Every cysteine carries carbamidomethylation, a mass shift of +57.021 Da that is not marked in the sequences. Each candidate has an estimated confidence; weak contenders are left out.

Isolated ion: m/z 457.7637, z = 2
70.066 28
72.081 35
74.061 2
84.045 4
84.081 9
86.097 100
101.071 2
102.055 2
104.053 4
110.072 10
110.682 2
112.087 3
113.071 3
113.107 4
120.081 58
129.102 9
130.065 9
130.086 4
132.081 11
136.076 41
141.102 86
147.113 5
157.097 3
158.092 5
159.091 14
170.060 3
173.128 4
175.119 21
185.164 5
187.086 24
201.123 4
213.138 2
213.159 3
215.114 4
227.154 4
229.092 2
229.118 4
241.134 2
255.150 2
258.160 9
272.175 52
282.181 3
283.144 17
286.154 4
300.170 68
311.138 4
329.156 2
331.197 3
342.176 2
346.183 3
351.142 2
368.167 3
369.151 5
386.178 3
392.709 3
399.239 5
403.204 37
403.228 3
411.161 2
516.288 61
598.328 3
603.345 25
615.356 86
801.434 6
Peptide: LWVLGNGR, probability 99%
Modifications: none
Molecular formula: C42H67N13O10
Calculated mass: 913.5134 Da
Explained intensity: 57%
Backbone bonds with an ion: 6 of 7
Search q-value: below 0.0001
Source protein: Hydroxysteroid (17-beta) dehydrogenase 12b (hsd17b12b, A0A8C4IB38)
Location: 41-48
Organism: Dicentrarchus labrax
Annotated peaks: 72.08 immonium V, 86.10 immonium L/I, 112.09 immonium R-NH3, 158.09 y1-NH3, 159.09 immonium W, 175.12 y1, 185.16 int. VL-CO, 213.16 int. VL, 215.11 y2-NH3, 229.09 int. GNG, 258.16 int. WV-CO, 272.18 a2, 286.15 int. WV, 300.17 b2, 329.16 y3-NH3, 342.18 int. LGNG, 346.18 y3, 386.18 y4-NH3, 392.71 y7-NH3^2, 399.24 b3, 403.20 y4, 516.29 y5, 598.33 y6-NH3, 615.36 y6, 801.43 y7

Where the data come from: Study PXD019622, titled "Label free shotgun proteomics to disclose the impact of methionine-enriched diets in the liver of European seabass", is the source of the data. Species of origin: Dicentrarchus labrax. Sample details: material: liver; time: 85 days of feeding. Protease used: trypsin. The mass spectrometer was Q Exactive.